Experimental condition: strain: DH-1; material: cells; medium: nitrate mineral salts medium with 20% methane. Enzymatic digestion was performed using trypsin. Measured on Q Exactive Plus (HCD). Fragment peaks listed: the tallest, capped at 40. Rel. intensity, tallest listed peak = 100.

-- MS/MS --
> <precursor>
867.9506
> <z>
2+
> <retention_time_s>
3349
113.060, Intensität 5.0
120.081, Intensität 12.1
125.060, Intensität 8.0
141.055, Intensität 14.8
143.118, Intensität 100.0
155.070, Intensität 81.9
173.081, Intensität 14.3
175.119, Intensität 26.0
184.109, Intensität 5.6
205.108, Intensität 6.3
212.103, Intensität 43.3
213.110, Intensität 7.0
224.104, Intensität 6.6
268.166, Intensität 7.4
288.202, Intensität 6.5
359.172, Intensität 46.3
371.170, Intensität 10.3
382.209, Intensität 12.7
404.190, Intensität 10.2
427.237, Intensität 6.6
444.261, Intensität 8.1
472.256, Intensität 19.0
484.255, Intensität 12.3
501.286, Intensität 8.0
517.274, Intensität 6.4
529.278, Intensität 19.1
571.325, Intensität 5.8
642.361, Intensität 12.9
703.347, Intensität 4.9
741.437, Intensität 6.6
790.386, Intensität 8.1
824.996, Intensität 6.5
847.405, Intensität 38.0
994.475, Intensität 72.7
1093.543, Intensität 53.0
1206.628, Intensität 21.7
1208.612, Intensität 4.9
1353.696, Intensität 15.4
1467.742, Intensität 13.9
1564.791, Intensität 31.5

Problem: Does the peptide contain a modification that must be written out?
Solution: Yes, the following: carbamidomethylation on the N-terminus.

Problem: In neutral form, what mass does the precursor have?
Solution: First m/z − 1.00728, then × 2: 1733.887 Da.

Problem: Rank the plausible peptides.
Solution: [Carbamidomethyl]-IPNFLVFGSWIGGDR (good)

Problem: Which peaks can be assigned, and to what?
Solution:
y1+ 175.119
y4+ 404.190
y5+ 517.274
y6+ 703.347
y7+ 790.386
y8+ 847.405
y9+ 994.475
y10+ 1093.543
y11+ 1206.628
y12+ 1353.696
y13+ 1467.742
y14+ 1564.791
b2+ 268.166
b3+ 382.209
b4+ 529.278
b5+ 642.361
b6+ 741.437
a1+ 143.118
a4+ 501.286
internal-PN-CO 184.109
internal-PN 212.103
internal-PNF 359.172
internal-PNFL 472.256
internal-PNFLV 571.325
Imm-F 120.081

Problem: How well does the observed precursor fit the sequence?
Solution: The calculated value is m/z 867.9517, and the resulting error is -1.3 ppm.

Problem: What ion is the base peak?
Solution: The peak at m/z 143.118 is the ion a1+, which here means the first residue (I), charge 1+, minus CO.